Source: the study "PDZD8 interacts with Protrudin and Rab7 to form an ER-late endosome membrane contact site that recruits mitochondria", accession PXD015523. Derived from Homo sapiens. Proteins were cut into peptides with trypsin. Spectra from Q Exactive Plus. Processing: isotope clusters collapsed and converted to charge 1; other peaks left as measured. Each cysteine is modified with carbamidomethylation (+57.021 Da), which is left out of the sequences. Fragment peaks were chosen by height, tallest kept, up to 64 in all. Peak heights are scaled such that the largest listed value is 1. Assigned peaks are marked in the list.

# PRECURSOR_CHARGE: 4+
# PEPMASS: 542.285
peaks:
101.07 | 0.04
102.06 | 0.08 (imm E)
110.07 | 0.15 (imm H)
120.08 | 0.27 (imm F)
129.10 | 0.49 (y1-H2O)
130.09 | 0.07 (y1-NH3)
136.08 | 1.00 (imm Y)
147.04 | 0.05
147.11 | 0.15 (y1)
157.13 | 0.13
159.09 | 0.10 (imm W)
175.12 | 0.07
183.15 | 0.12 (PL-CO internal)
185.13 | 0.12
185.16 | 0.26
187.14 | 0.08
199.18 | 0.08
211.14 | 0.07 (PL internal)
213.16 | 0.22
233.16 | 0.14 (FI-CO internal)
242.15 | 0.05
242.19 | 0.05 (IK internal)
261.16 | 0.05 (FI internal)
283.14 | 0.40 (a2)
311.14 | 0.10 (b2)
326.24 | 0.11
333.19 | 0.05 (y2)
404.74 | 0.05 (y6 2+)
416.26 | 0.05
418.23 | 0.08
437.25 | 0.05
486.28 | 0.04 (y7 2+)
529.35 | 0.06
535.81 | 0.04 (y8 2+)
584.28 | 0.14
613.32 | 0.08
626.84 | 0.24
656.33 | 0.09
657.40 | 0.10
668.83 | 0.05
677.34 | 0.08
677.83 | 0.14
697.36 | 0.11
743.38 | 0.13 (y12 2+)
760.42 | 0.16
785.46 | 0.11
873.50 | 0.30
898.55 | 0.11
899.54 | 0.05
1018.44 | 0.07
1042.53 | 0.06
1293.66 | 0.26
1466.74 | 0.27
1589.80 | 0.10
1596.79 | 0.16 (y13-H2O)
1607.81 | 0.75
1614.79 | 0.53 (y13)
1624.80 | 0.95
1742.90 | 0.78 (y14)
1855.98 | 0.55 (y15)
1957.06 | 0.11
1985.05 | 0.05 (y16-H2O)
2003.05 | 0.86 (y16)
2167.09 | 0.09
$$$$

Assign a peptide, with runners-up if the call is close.
YFIKEGDGWVYHKPLWK [almost certain]

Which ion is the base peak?
Ion imm Y is the peak at m/z 136.08: the immonium ion of tyrosine.

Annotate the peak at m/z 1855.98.
At m/z 1855.98: y15, corresponding to the last 15 residues (IKEGDGWVYHKPLWK), charge 1+.